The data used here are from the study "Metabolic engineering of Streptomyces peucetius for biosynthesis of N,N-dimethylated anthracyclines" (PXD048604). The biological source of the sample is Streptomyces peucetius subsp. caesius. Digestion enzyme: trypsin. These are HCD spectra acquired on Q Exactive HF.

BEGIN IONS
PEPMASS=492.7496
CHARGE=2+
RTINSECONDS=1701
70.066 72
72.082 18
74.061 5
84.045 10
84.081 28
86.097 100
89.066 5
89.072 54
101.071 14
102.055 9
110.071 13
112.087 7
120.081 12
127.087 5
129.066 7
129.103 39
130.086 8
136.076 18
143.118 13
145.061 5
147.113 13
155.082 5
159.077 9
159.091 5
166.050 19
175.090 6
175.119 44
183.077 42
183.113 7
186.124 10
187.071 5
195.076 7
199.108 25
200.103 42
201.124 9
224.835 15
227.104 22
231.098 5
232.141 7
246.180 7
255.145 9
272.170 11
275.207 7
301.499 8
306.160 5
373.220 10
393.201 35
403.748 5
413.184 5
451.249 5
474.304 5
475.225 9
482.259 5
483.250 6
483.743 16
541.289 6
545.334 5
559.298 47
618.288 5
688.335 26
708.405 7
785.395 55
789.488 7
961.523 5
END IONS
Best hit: AQPEWTPR 99%
Calculated monoisotopic mass: 983.4825 Da
Matched intensity: 49%
Bond coverage: 6 of 7
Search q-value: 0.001
From protein: TIGR03085 family metal-binding protein (OGH68_08885, A0ABY6I6I9)
Protein positions: 114-121
Taxon: Streptomyces peucetius
Neutral mass: 983.485 Da
Order not fixed by the main ion series: A1-Q2
Explained peaks:
- imm. P, 70.066
- y6, 785.395
- y4, 559.298
- y1, 175.119
- b2-NH3, 183.077
- b2, 200.103
- y6^2+, 393.201
- y5, 688.335
- int(TP), 199.108
- int(PE), 227.104
- p-H2O^2+, 483.743
- imm. Q, 101.071
- y2, 272.170
- y3, 373.220
- imm. E-H2O, 84.045
- y2-NH3, 255.145
- imm. E, 102.055
- imm. R-NH3, 112.087
- y4-H2O, 541.289
- imm. T, 74.061
- imm. W, 159.091
- int(PEW), 413.184